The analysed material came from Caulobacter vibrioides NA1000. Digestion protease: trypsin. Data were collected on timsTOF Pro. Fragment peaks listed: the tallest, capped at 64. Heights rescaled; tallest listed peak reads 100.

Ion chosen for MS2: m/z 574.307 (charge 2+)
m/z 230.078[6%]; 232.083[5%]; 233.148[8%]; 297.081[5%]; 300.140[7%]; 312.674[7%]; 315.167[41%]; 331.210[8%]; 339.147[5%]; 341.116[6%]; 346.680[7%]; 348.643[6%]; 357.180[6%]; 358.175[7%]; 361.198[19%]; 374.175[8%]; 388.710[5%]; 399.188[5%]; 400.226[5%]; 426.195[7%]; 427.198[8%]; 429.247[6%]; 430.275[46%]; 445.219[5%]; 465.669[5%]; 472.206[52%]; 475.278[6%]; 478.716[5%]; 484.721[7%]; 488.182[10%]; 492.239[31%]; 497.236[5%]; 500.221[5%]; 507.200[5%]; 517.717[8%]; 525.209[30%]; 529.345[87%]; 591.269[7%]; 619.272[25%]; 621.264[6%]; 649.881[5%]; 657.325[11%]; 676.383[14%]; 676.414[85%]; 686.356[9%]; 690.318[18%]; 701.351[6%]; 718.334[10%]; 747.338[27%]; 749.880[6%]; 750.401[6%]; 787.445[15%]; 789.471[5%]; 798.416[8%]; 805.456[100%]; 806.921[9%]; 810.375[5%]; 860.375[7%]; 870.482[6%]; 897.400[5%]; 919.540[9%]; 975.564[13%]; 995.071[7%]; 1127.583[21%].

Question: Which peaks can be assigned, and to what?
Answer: y3 +VGR 331.210; y4 +V 430.275; y5 +V 529.345; y6 +F 676.414; y7 +E 805.456; y9 +GL 975.564; b3 +N[+0.9840]GG 230.078; b5 +LE 472.206; b6 +F 619.272; b7 +V 718.334; y7-H2O 787.445

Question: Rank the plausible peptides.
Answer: N[+0.9840]GGLEFVVVGR - confident

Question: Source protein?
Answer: TonB-dependent receptor (CCNA_00858, A0A0H3C6P3), residues 579 to 589.

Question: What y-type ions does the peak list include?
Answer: y3, y4, y5, y6, y7 and y9.

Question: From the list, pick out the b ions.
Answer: b3, b5, b6 and b7.

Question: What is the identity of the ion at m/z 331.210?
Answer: The ion y3 accounts for m/z 331.210: the last 3 residues (VGR), charge 1+.